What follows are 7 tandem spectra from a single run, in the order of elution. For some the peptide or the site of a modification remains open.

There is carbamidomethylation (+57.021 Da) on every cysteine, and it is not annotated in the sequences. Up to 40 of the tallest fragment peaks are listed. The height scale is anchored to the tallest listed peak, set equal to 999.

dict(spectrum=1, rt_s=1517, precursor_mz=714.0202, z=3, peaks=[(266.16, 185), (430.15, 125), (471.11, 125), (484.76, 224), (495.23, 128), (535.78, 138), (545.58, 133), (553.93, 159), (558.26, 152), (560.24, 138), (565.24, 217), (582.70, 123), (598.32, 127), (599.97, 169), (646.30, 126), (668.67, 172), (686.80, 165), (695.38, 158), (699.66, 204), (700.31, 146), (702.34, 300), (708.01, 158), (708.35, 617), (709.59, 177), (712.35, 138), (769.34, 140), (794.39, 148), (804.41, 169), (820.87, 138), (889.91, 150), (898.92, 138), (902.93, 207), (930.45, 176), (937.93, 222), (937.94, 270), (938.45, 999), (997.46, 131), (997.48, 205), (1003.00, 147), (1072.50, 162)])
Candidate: HKAEYQENATHLQQDLSK, about even, 60%
Annotation: 266.16 (b2), 484.76 (y8²⁺), 646.30 (b11-H2O²⁺), 708.01 (p-H2O³⁺), 708.35 (p-NH3³⁺), 937.94 (y16²⁺), 997.46 (b17²⁺)

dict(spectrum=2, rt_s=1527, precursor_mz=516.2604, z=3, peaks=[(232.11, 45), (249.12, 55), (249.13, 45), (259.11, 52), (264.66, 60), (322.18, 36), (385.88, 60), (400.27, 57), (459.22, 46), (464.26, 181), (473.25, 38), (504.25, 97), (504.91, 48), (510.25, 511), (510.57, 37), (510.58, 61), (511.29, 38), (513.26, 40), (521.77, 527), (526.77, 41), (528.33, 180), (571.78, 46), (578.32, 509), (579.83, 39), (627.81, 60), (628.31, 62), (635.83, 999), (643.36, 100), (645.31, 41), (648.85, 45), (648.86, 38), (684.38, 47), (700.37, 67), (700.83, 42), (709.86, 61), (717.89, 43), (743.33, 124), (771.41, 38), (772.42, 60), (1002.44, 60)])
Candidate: EFDIDRAGDQRPK, almost certain, 99%
Share of listed intensity explained: 76%; Backbone bonds with an ion: 10 of 12; Order taken from the database: E1-F2, R11-P12
Annotation: 249.12 (a2), 259.11 (b2-H2O), 264.66 (y4²⁺), 322.18 (y5²⁺), 385.88 (y10³⁺), 400.27 (y3), 464.26 (y8²⁺), 510.25 (p-H2O³⁺), 510.58 (p-NH3³⁺), 511.29 (y4-NH3), 513.26 (y9-NH3²⁺), 521.77 (y9²⁺), 528.33 (y4), 578.32 (y10²⁺), 635.83 (y11²⁺), 643.36 (y5), 700.37 (y6), 700.83 (b12²⁺), 771.41 (y7)

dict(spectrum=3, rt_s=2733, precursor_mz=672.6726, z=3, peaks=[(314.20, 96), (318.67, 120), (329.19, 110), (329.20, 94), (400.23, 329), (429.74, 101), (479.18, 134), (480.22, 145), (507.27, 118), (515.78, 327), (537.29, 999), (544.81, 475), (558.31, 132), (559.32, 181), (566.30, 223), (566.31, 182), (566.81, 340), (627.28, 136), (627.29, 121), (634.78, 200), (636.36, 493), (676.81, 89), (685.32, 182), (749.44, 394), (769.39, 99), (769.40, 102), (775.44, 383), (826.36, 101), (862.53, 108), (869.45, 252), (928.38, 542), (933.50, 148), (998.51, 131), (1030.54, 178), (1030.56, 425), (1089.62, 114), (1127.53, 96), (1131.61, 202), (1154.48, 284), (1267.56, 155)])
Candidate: HNDIFGEDPELIVHAPGR, almost certain, 99%
Share of listed intensity explained: 46%; Backbone bonds with an ion: 9 of 17; Order taken from the database: H1-I4, G6-D8, P9-E10, P16-R18
Annotation: 329.20 (y3), 400.23 (y4), 480.22 (b4), 537.29 (y5), 544.81 (y10²⁺), 627.29 (b5), 636.36 (y6), 749.44 (y7), 862.53 (y8), 928.38 (b8), 1154.48 (b10), 1267.56 (b11)

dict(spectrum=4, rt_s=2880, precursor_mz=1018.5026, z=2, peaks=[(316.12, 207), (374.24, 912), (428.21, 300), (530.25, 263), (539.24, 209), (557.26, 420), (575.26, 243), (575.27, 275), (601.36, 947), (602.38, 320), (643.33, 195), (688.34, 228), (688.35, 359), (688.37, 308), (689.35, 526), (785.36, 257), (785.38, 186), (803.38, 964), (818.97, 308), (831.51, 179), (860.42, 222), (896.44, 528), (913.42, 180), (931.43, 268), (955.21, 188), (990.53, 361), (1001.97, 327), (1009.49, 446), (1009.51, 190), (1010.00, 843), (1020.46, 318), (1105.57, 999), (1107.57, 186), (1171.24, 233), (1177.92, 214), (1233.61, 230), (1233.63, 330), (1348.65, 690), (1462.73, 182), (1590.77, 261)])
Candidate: SASSIELDGADQNFNINIK, highly likely, 90%
Share of listed intensity explained: 59%; Backbone bonds with an ion: 8 of 18; Order taken from the database: S1-I5, G9-A10, Q12-F14, N15-I16, N17-K19
Annotation: 374.24 (y3), 428.21 (b5-H2O), 557.26 (b6-H2O), 575.26 (b6), 601.36 (y5), 688.35 (b7), 785.36 (b8-H2O), 803.38 (b8), 913.42 (b10-H2O), 931.43 (b10), 990.53 (y8), 1009.49 (p-H2O²⁺), 1010.00 (p-NH3²⁺), 1105.57 (y9), 1233.63 (y11), 1348.65 (y12), 1590.77 (y14)

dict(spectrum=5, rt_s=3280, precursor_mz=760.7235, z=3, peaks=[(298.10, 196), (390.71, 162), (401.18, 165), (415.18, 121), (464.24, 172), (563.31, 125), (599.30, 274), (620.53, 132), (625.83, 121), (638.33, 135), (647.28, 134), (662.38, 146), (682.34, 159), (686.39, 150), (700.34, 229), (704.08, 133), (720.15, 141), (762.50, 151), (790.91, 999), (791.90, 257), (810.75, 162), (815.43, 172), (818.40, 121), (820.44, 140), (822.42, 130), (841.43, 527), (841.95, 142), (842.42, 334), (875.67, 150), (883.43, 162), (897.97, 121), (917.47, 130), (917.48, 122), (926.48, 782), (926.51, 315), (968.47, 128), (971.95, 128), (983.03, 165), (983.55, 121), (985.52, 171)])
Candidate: ADELGLTPMATIVSHASAGVDPK, highly likely, 90%
Share of listed intensity explained: 50%; Backbone bonds with an ion: 7 of 22; Order taken from the database: A1-E3, P8-V13, S14-A18, G19-K23
Annotation: 298.10 (b3-H2O), 401.18 (int(TPMA)), 415.18 (int(DELG)), 599.30 (b6), 682.34 (b7-H2O), 700.34 (b7), 790.91 (y16²⁺), 841.43 (y17²⁺), 883.43 (b18²⁺), 897.97 (y18²⁺), 917.48 (y19-H2O²⁺), 926.48 (y19²⁺), 968.47 (y10), 983.03 (y20²⁺)

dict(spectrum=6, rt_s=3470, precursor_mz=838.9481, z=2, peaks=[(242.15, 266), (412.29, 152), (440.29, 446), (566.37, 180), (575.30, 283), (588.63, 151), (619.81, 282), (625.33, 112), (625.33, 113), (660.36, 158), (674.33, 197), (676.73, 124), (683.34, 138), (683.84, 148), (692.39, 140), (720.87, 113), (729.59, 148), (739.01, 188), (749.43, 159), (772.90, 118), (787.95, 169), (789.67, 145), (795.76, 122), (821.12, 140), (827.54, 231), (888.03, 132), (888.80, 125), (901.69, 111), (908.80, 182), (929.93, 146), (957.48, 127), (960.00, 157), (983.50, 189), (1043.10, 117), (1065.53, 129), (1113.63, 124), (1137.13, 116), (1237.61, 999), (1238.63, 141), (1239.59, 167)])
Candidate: VVIQPFDGFVLEGEK, about even, 60%
Annotation: 412.29 (a4), 440.29 (b4), 575.30 (y5), 674.33 (y12-H2O²⁺), 683.34 (y12²⁺), 1237.61 (y11)

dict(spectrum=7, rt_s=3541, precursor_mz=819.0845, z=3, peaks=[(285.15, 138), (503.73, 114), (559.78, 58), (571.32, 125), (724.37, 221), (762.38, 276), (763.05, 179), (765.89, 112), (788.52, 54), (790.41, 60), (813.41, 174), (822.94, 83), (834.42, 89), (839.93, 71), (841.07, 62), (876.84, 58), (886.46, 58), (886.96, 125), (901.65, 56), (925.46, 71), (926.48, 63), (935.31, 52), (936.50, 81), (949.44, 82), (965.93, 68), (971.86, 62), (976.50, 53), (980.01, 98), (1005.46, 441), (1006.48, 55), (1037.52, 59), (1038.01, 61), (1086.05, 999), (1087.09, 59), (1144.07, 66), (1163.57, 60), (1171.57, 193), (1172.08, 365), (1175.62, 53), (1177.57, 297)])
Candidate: IGNPDSVEILVEALGDDNSDVRK, highly likely, 90%
Share of listed intensity explained: 56%; Backbone bonds with an ion: 10 of 22; Order taken from the database: E8-I9, L10-A13, G15-K23
Annotation: 285.15 (b3), 559.78 (y10²⁺), 724.37 (y20³⁺), 762.38 (y21³⁺), 765.89 (y14²⁺), 813.41 (p-NH3³⁺), 886.96 (y16²⁺), 925.46 (b9), 936.50 (y17²⁺), 980.01 (y18²⁺), 1005.46 (y9), 1037.52 (y19²⁺), 1086.05 (y20²⁺), 1171.57 (y22²⁺)

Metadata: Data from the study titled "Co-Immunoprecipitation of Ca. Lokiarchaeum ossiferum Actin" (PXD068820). Derived from Candidatus Lokiarchaeum ossiferum. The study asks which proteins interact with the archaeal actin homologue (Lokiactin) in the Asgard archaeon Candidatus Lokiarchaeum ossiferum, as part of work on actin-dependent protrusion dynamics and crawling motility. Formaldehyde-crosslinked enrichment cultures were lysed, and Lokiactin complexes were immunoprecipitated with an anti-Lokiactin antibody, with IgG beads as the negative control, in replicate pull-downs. The sample: material: formaldehyde-crosslinked cell lysate; treatment: anti-Lokiactin antibody pull-down; extract: immunoprecipitation, on-bead digest. Proteolysis was carried out with trypsin. Source instrument: timsTOF HT.